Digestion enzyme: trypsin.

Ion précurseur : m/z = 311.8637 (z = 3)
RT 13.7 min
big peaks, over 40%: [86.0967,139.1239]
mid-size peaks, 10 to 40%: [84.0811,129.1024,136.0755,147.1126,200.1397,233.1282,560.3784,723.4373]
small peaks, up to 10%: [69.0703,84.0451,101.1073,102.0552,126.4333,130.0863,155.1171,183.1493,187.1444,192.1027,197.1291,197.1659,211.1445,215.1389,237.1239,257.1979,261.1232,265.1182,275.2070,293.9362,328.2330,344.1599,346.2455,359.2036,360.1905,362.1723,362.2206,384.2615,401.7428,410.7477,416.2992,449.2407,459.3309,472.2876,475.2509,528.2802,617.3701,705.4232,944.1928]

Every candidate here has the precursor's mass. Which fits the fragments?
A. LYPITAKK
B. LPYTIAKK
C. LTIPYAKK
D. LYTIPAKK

Pick B, LPYTIAKK.

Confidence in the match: 99%
Marked peaks: 84.08 -> imm K-NH3, 86.10 -> imm L/I, 101.11 -> imm K, 129.10 -> y(1)-H2O, 130.09 -> y(1)-NH3, 136.08 -> imm Y, 147.11 -> y(1), 183.15 -> a(2), 187.14 -> internal-TI-CO, 197.13 -> internal-TI-H2O, 200.14 -> internal-AK, 211.14 -> b(2), 215.14 -> internal-TI, 233.13 -> internal-PY-CO, 237.12 -> internal-YT-CO, 257.20 -> y(2)-H2O, 261.12 -> internal-PY, 265.12 -> internal-YT, 275.21 -> y(2), 328.23 -> y(3)-H2O, 344.16 -> internal-PYT-H2O, 346.25 -> y(3), 362.17 -> internal-PYT, 362.22 -> y(6)²⁺, 401.74 -> y(7)-H2O²⁺, 410.75 -> y(7)²⁺, 449.24 -> internal-YTIA, 459.33 -> y(4), 475.25 -> b(4), 560.38 -> y(5), 705.42 -> y(6)-H2O, 723.44 -> y(6)